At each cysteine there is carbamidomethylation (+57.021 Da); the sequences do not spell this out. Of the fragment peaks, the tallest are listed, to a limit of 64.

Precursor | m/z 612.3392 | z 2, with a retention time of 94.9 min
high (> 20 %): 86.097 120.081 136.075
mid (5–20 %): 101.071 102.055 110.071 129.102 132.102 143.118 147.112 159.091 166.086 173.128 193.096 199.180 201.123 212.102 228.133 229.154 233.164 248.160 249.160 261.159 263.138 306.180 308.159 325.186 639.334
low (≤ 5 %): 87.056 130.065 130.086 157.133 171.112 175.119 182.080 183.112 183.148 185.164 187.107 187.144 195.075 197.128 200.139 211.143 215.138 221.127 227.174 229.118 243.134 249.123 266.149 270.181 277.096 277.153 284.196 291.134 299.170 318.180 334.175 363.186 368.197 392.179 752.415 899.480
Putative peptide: NPLFIYIDTK
How sure: secure
Next best: none found
Modifications: none
Mass error: +3.3 ppm
Intensity explained: 62%
Cleavages seen: 7 of 9
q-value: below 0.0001
Species: Danio rerio
Observed mass: 1222.664 Da
Order not fixed by the main ion series: N1-P2, Y6-I7
Marked peaks:
immonium L/I	86.097
immonium F	120.081
immonium Y	136.075
y1-H2O	129.102
int(LF-CO)	233.164
y2	248.160
y1	147.112
int(LF)	261.159
int(ID-CO)	201.123
b2	212.102
b3-NH3	308.159
int(IY-CO)	249.160
y5	639.334
b3	325.186
y1-NH3	130.086
int(ID)	229.118
int(PL-CO)	183.148
int(PL)	211.143
y3	363.186
y6	752.415
a1	87.056
int(IY)	277.153
y7	899.480
y6-NH3 2+	368.197
b2-NH3	195.075
int(YID)	392.179

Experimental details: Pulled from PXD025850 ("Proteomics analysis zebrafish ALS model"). In terms of species, the sample is from Danio rerio. Sample conditions: material: whole larvae; time: 6 days post fertilization. The digesting enzyme was trypsin. Spectra from Q Exactive.